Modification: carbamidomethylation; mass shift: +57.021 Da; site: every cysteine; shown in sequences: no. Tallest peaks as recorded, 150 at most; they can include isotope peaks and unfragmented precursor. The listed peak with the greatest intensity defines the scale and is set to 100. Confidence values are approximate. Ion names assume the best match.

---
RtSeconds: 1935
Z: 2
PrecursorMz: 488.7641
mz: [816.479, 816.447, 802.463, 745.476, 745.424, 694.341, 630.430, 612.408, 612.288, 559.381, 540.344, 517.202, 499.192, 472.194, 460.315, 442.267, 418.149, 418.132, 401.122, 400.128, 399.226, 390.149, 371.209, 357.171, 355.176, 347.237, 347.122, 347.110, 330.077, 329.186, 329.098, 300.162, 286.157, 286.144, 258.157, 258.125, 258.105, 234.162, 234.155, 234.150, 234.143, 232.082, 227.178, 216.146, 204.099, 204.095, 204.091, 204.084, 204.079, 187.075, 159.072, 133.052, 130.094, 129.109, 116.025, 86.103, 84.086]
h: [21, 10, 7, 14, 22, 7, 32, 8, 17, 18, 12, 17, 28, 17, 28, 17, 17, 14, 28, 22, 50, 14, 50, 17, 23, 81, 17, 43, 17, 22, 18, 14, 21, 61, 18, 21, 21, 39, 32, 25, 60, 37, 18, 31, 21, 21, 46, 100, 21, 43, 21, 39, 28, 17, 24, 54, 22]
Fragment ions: y2 +SK = 234.143 | y4 +II = 460.315 | y5 +V = 559.381 | y6 +A = 630.430 | y8 +AD = 816.479 | b4 = 418.132 | b5 +V = 517.202 | y6-18 = 612.408 | b4-18 = 400.128 | b5-18 = 499.192 | b6-18 = 612.288 | a2 = 204.079
Peptide call: CADAVIISK
How sure: firm
Modified residues: only the fixed ones | Molecular formula: C41H73N11O14S | Calculated mass: 975.5059 Da | Error: +7.9 ppm | Cleavages seen: 5 of 8 | Taxon: Helicobacter pylori | Neutral mass: 975.514 Da

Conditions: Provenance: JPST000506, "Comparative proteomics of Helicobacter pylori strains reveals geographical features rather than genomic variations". The sample: organism: Helicobacter pylori. The proteins were cleaved with trypsin.